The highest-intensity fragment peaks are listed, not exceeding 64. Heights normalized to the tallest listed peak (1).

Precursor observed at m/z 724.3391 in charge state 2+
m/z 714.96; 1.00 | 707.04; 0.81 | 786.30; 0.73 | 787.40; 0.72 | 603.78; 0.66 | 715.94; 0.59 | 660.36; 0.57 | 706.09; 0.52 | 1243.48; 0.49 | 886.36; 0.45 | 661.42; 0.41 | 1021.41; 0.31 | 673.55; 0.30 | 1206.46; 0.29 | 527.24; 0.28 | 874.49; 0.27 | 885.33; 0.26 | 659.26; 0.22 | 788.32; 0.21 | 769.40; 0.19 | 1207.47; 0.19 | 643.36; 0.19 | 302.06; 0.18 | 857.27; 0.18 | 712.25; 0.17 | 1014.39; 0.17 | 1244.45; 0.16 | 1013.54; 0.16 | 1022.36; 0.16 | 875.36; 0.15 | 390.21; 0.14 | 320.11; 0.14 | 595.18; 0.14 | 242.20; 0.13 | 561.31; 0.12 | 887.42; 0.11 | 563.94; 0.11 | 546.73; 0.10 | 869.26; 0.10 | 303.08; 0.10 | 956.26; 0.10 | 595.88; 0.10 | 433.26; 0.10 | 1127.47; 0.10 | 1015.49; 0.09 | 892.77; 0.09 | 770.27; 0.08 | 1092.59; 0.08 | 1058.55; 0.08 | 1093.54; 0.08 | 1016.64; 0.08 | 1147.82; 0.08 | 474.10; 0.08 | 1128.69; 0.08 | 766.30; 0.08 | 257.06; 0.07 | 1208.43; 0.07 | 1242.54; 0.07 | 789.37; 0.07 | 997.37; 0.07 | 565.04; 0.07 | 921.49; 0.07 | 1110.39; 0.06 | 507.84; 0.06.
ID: LQNAFW[Dioxidation]EHGASR - fairly high
PTMs: dioxidation on W6
Molecular formula: C63H90N20O20
Theoretical neutral mass: 1446.6640 Da
Mass error: -0.3 ppm
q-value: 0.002
From protein: RelA-associated inhibitor (PPP1R13L, Q8WUF5)
Taxon: Homo sapiens
Order not fixed by the main ion series: L1-Q2, W6-E7, G9-R12
Labelled peaks: {"242.20": "b2", "390.21": "y4", "527.24": "y5", "546.73": "y9²⁺", "603.78": "y10²⁺", "714.96": "parent-H2O²⁺", "857.27": "y7-NH3", "874.49": "y7", "875.36": "y7+i", "921.49": "b7", "1021.41": "y8", "1022.36": "y8+i", "1058.55": "b8", "1092.59": "y9", "1206.46": "y10", "1207.47": "y10+i"}

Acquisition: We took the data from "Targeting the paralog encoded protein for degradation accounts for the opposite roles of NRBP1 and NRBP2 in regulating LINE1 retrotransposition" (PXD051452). The sample originates from Homo sapiens. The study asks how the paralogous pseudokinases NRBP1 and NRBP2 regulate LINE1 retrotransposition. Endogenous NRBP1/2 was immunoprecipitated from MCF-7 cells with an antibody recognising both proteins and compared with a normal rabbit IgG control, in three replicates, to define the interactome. The digestion used trypsin. Fragment m/z values are accurate only to about 0.5.